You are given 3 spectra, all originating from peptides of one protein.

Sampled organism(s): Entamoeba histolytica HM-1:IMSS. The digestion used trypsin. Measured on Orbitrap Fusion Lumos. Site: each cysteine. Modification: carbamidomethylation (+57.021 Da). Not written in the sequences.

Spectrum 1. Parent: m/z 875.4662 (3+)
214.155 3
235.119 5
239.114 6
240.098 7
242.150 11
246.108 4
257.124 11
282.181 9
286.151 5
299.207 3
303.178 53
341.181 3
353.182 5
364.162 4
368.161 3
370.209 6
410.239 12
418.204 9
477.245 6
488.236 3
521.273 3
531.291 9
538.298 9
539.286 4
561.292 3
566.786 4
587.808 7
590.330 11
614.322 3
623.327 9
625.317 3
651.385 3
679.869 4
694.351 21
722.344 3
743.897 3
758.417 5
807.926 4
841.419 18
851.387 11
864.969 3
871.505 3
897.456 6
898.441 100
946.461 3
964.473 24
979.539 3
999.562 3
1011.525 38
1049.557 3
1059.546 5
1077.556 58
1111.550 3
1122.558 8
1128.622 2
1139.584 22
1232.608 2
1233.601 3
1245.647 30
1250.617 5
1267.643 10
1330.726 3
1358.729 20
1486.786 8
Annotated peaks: 1077.556 is b10; 303.178 is y2; 1245.647 is b12; 964.473 is b9; 694.351 is a7; 1358.729 is b13; 410.239 is internal-PALQ; 851.387 is b8; 590.330 is internal-PHEIL; 242.150 is internal-LQ; 257.124 is internal-QQ; 623.327 is b12^2; 282.181 is internal-LPA; 538.298 is internal-PALQQ; 1486.786 is b14; 587.808 is b11^2; 477.245 is internal-LEPH; 897.456 is y7; 370.209 is internal-LQQ; 286.151 is y2-NH3; 1059.546 is b10-H2O; 235.119 is internal-PH; 246.108 is b3; 807.926 is b15^2; 679.869 is b13^2; 539.286 is b10^2; 364.162 is internal-EPH; 1049.557 is a10; 625.317 is y10-NH3^2; 743.897 is b14^2; 561.292 is y9-NH3^2; 488.236 is b5; 614.322 is b12-H2O^2; 368.161 is internal-GFY; 651.385 is internal-PALQQL; 214.155 is internal-LQ-CO; 341.181 is b4-H2O; 722.344 is b7; 946.461 is b9-H2O
Proposed peptides:
1. SGTLEPHEILPALQQLGFYINQR (firm, 99%)

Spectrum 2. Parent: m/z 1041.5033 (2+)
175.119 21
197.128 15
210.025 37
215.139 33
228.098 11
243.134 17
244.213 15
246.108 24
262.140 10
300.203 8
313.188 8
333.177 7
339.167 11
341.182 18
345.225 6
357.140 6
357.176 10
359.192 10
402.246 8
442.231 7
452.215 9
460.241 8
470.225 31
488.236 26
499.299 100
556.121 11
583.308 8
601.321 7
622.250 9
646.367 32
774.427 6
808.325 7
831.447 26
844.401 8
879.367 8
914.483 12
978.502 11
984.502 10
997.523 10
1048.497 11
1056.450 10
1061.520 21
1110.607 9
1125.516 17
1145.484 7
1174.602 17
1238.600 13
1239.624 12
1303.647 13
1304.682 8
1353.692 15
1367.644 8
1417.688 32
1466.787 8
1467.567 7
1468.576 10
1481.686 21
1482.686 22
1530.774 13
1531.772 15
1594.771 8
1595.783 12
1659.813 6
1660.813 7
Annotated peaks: 499.299 is y5; 215.139 is internal-TL; 1417.688 is y13-CH4SO; 646.367 is y6; 470.225 is b5-H2O; 488.236 is b5; 831.447 is y8; 246.108 is b3; 1482.686 is y13 M+1; 1481.686 is y13; 1061.520 is y10-CH4SO; 175.119 is y1; 341.182 is b4-H2O; 1125.516 is y10; 243.134 is internal-LE; 1174.602 is y11-CH4SO; 1531.772 is y14-CH4SO M+1; 197.128 is internal-TL-H2O; 1530.774 is y14-CH4SO; 1303.647 is y12-CH4SO; 1238.600 is y11; 1595.783 is y14 M+1; 914.483 is y9-CH4SO; 228.098 is b3-H2O; 339.167 is internal-EIN-H2O; 359.192 is b4; 357.176 is internal-EIN; 1367.644 is y12; 583.308 is b6-H2O; 1594.771 is y14; 460.241 is a5; 402.246 is y4; 844.401 is b8; 1660.813 is y15-CH4SO M+1; 601.321 is b6; 345.225 is y3; 1659.813 is y15-CH4SO; 774.427 is y7
Proposed peptides:
1. SGTLEINELM[Oxidation]M[Oxidation]GQFPGGIR (firm, 99%)

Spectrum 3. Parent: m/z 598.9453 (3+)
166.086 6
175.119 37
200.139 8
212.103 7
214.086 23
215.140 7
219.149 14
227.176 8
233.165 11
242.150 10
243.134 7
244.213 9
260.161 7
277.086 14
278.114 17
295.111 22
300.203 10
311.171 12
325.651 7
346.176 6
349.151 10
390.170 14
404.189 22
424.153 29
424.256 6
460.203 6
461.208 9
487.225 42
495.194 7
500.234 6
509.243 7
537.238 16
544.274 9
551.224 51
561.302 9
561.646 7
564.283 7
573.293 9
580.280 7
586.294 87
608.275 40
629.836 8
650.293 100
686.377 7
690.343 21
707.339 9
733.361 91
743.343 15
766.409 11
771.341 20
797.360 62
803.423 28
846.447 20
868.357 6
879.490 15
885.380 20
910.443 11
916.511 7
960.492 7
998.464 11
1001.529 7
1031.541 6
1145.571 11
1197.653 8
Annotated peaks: 650.293 is y5; 733.361 is y6-CH4SO; 586.294 is y5-CH4SO; 797.360 is y6; 551.224 is y4; 487.225 is y4-CH4SO; 608.275 is b5; 175.119 is y1; 424.153 is b3; 404.189 is y3; 295.111 is b2; 771.341 is b6; 846.447 is y7-CH4SO; 885.380 is b7; 537.238 is b4; 743.343 is a6; 390.170 is internal-M[Oxidation]EL; 910.443 is y7; 998.464 is b8; 349.151 is internal-AYN; 544.274 is b5-CH4SO; 461.208 is internal-M[Oxidation]ELA; 707.339 is b6-CH4SO; 325.651 is y5^2; 580.280 is a5; 960.492 is y8-CH4SO; 509.243 is a4; 868.357 is b7-NH3
Proposed peptides:
1. FM[Oxidation]ELAYNLFVM[Oxidation]NDR (firm, 99%)
Likely interfering peptide: IPNVLLNDILEEEKR (3+, m/z 599.00): 424.256 is b4; 561.302 is y4; 690.343 is y5; 803.423 is y6; 879.490 is b8; 916.511 is y7; 1031.541 is y8; 1145.571 is y9

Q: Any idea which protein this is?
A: EF-hand calcium-binding domain containing protein (EHI_060740, C4MBE2).

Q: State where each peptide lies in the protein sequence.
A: SGTLEINELMMGQFPGGIR (72-90), FMELAYNLFVMNDR (122-135), SGTLEPHEILPALQQLGFYINQR (138-160).

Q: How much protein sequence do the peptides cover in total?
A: Coverage = 56/227 residues = 25%.